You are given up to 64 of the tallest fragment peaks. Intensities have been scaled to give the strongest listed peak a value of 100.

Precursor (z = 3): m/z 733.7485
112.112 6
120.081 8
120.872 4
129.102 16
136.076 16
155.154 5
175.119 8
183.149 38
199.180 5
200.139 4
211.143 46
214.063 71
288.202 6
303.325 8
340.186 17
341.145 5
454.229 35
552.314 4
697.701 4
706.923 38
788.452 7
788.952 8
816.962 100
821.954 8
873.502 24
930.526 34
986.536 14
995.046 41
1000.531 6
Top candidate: (+26)-IAENIGYPVLVRPSYVLGGR
Match confidence: 35%
Other possibilities: another sequence or form (prob. 65%)
Precursor neutral mass: 2198.224 Da
Labelled peaks: 175.119 is y1 | 552.314 is y10++ | 706.923 is y13++ | 788.452 is y14++ | 816.962 is y15++ | 873.502 is y16++ | 930.526 is y17++ | 995.046 is y18++ | 211.143 is b2 | 340.186 is b3 | 454.229 is b4 | 112.112 is a1 | 183.149 is a2 | 136.076 is immonium Y | 788.952 is y14++ M+1

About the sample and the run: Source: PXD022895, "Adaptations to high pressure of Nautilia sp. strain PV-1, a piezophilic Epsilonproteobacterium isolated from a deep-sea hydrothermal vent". The sample derives from Nautilia sp. PV-1. Experimental condition: strain: PV-1; material: cells; genome: NZ_CP026530. enzyme=trypsin. Acquisition was done on Q Exactive HF.